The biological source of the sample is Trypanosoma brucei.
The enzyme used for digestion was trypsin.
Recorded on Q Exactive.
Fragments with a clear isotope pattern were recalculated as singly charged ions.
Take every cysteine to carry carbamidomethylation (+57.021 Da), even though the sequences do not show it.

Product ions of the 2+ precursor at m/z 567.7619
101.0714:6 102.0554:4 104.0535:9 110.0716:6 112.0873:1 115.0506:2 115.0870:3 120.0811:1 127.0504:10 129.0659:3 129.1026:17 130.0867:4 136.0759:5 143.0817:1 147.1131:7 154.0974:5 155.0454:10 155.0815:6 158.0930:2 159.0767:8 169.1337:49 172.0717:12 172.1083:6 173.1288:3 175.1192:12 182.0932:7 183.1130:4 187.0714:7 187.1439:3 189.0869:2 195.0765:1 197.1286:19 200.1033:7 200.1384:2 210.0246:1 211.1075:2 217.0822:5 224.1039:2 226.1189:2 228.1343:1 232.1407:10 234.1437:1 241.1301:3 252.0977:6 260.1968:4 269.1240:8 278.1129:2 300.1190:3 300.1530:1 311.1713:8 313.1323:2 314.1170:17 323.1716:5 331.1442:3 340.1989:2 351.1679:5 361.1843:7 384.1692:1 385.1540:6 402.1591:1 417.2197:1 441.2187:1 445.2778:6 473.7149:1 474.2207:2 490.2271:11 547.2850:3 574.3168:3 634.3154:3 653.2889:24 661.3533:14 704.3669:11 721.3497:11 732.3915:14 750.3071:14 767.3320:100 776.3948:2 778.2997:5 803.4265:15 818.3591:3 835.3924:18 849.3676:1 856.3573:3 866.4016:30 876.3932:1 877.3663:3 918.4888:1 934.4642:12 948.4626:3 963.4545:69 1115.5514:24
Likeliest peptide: GNPVNYEEGR 0.99
Theoretical neutral mass: 1133.5102 Da
Peak assignments: 102.0554 imm(E), 112.0873 imm(R-NH3), 136.0759 imm(Y), 155.0454 b2-NH3, 158.0930 y1-NH3, 159.0767 int(EG-CO), 169.1337 int(PV-CO), 172.0717 b2, 175.1192 y1, 187.0714 int(EG), 197.1286 int(PV), 232.1407 y2, 241.1301 a3, 252.0977 b3-NH3, 269.1240 b3, 278.1129 int(NY), 311.1713 int(NPV), 351.1679 b4-NH3, 361.1843 y3, 384.1692 y6^2+, 473.7149 y8-NH3^2+, 490.2271 y4, 653.2889 y5, 750.3071 y6-NH3, 767.3320 y6, 849.3676 y7-NH3, 866.4016 y7, 963.4545 y8